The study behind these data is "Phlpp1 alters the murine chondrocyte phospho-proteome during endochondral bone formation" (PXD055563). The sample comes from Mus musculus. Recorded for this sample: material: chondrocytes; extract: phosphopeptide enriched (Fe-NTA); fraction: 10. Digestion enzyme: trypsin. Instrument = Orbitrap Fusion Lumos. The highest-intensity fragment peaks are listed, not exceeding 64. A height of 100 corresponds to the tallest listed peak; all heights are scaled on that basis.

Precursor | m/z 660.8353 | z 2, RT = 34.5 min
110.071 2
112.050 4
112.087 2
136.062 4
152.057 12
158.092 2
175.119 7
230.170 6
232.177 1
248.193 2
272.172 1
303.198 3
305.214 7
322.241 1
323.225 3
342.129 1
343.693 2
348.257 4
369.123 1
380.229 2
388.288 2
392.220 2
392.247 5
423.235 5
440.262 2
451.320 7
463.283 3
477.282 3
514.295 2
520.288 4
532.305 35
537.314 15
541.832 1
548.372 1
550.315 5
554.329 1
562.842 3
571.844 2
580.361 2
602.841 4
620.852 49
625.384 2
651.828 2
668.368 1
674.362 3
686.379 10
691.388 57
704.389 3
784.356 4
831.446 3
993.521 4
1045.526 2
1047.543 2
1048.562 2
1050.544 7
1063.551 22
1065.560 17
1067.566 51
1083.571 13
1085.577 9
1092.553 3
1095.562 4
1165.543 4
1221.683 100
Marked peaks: 175.119 -> y1 +R, 440.262 -> y4 +PPA, 537.314 -> y5 +P, 691.388 -> y7 +PG, 392.247 -> b1 +(+304.21)-S, 463.283 -> b2 +A, 784.356 -> b5 +S(+79.97)PG, 158.092 -> y1-NH3, 423.235 -> y4-NH3, 520.288 -> y5-NH3, 674.362 -> y7-NH3, 831.446 -> y9-H3PO4, 532.305 -> b3-H3PO4, 686.379 -> b5-H3PO4, 651.828 -> p-H2O²⁺, 112.087 -> imm R-NH3, 305.214 -> cleaved tag
Possible peptides: {"(+304.21)-SAS(+79.97)PGPPPAR": 0.99}
Modifications: a TMTpro tag on the N-terminus and phosphorylation on S3 | Molecular formula: C48[13C]7H91N14[15N]2O19P | Error: +0.1 ppm | Matched intensity: 30% | Cleavages seen: 6 of 9 | Organism: Mus musculus | Precursor neutral mass: 1319.656 Da | Order not shown by the fragments: P4-G5, P7-A9